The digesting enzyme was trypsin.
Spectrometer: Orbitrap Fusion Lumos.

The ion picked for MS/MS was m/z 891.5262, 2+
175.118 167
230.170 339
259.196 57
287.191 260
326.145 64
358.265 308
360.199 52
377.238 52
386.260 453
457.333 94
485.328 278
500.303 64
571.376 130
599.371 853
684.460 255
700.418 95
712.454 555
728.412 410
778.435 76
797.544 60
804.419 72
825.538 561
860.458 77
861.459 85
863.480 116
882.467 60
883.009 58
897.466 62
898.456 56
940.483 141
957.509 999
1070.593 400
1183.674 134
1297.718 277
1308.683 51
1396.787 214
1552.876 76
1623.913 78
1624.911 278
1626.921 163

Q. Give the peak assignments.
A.
y1+ +R 175.118
y3+ +GQ 360.199
y9+ 860.458
y10+ +P 957.509
y11+ +L 1070.593
y12+ +I 1183.674
y13+ +N 1297.718
y14+ +V 1396.787
b1+ +(+229.16)-G 287.191
b2+ +V 386.260
b3+ +V 485.328
b4+ +N 599.371
b5+ +I 712.454
b6+ +L 825.538
y10-NH3+ 940.483
a1+ 259.196
a2+ 358.265
a3+ 457.333
a4+ 571.376
a5+ 684.460
a6+ 797.544
prec-NH3++ 883.009
intact tag 230.170

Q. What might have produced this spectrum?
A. (+229.16)-GVVNILPGSGSLVGQR, probability 99%